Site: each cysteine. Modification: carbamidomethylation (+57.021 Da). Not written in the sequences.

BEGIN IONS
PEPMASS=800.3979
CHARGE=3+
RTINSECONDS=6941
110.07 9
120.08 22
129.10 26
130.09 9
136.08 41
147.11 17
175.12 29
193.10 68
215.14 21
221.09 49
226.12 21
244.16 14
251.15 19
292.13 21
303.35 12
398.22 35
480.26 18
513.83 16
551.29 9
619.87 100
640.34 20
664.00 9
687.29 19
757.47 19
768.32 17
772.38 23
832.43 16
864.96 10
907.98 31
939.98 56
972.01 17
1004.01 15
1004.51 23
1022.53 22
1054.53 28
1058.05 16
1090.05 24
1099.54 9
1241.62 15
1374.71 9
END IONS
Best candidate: GYATQSQM[Oxidation]YDPDRIPFPLKR
Probability: 0.90
Modified residues: oxidation on M8 | Elemental formula: C107H163N29O32S | Theoretical neutral mass: 2398.1740 Da | Intensity explained: 64% | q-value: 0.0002 | Precursor neutral mass: 2398.172 Da | Order not shown by the fragments: G1-Y2, S6-Q7, M8-D10, P11-D12, R13-I14, P15-K19
Annotated peaks:
175.12	y1
757.47	y6
513.83	y8++
619.87	y10++
832.43	y13++
939.98	y15++
1004.01	y16++
1054.53	y17++
1090.05	y18++
221.09	b2
292.13	b3
907.98	y15-CH4SO++
972.01	y16-CH4SO++
1022.53	y17-CH4SO++
1058.05	y18-CH4SO++
193.10	a2
120.08	immonium F
136.08	immonium Y
1004.51	y16++ 13C

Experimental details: Sample conditions: organism: microbial mat metagenome (Epsilon- and Gammaproteobacteria); material: filamentous microbial biofilm; setting: shallow-water marine gas vent, about 3 m depth; extract: total protein, Laemmli buffer and urea, in-gel trypsin digest; method: label-free nanoLC-MS/MS, C18, Q Exactive HF, data-dependent acquisition. Proteins were cut into peptides with trypsin.